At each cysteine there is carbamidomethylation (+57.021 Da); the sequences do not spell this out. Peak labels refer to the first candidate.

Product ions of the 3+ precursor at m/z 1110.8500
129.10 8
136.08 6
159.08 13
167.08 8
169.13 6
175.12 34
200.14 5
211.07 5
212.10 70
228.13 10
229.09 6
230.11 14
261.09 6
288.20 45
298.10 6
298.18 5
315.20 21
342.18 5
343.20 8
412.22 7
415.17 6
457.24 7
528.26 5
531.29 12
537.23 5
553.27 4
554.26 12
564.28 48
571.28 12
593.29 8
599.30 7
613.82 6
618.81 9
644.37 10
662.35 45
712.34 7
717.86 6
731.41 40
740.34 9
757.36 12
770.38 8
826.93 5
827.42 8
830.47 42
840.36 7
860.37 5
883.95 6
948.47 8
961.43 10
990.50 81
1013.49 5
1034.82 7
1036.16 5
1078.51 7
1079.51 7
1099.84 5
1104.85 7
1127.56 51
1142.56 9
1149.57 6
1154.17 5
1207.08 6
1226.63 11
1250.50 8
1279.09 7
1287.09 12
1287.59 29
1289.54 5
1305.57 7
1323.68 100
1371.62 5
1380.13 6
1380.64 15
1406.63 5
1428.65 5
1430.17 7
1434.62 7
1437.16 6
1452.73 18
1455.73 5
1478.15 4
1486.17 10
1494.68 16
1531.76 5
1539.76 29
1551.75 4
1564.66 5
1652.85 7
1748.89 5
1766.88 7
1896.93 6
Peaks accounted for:
| m/z | ion |
|---|---|
| 175.12 | y1 +R |
| 288.20 | y2 +I |
| 531.29 | y4 +NE |
| 644.37 | y5 +L |
| 731.41 | y6 +S |
| 830.47 | y7 +V |
| 990.50 | y8 +C |
| 1127.56 | y9 +H |
| 564.28 | y9^2+ |
| 1226.63 | y10 +V |
| 613.82 | y10^2+ |
| 1323.68 | y11 +P |
| 662.35 | y11^2+ |
| 1452.73 | y12 +E |
| 1539.76 | y13 +S |
| 770.38 | y13^2+ |
| 1652.85 | y14 +L |
| 826.93 | y14^2+ |
| 1766.88 | y15 +N |
| 883.95 | y15^2+ |
| 948.47 | y16^2+ +E |
| 1078.51 | y18^2+ +ME |
| 1142.56 | y19^2+ +K |
| 1207.08 | y20^2+ +E |
| 1287.09 | y21^2+ +C |
| 1380.13 | y22^2+ +W |
| 1437.16 | y23^2+ +N |
| 159.08 | b2 +AS |
| 230.11 | b3 +A |
| 343.20 | b4 +L |
| 457.24 | b5 +N |
| 571.28 | b6 +N |
| 757.36 | b7 +W |
| 1305.57 | b11 |
| 1434.62 | b12 +E |
| 717.86 | y12-18^2+ |
| 1748.89 | y15-18 |
| 1371.62 | y22-17^2+ |
| 1428.65 | y23-17^2+ |
| 212.10 | b3-18 |
| 553.27 | b6-18 |
| 554.26 | b6-17 |
| 740.34 | b7-17 |
| 315.20 | a4 |
| 1104.85 | precursor-17^3+ |
| 200.14 | int(LN-28) |
| 228.13 | int(LN) |
| 229.09 | int(NN) |
| 261.09 | int(ME) |
| 298.10 | int(HC) |
| 342.18 | int(LNN) |
| 415.17 | int(NNW) |
| 528.26 | int(LNNW) |
| 593.29 | int(PVHCV) |
| 827.42 | y14^2+ isotope |
| 1287.59 | y21^2+ isotope |
| 1380.64 | y22^2+ isotope |
Rank 1: ASALNNWCEKMEENLSEPVHCVSLNEIR at M+1 (90%)
Modifications: only the fixed ones
Molecular formula: C139H221N41O48S3
Theoretical neutral mass: 3328.5275 Da
Intensity explained: 82%
Cleavages seen: 25 of 27
Source protein: Spectrin alpha chain, erythrocytic 1 (SPTA1, P02549)
Protein's organism: Homo sapiens
Neutral mass: 3329.528 Da (M+1 peak)
Stretches of unproven order: A1-S2, N25-E26

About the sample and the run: Sample source (organism): Homo sapiens. The sample: clinical group: histologically normal; time: fetal; material: liver; extract: basic reversed-phase peptide fractionation; method: basic reversed-phase fractionation, LTQ Orbitrap Elite; fraction: 09. Enzyme: trypsin. Peptides were fragmented with HCD.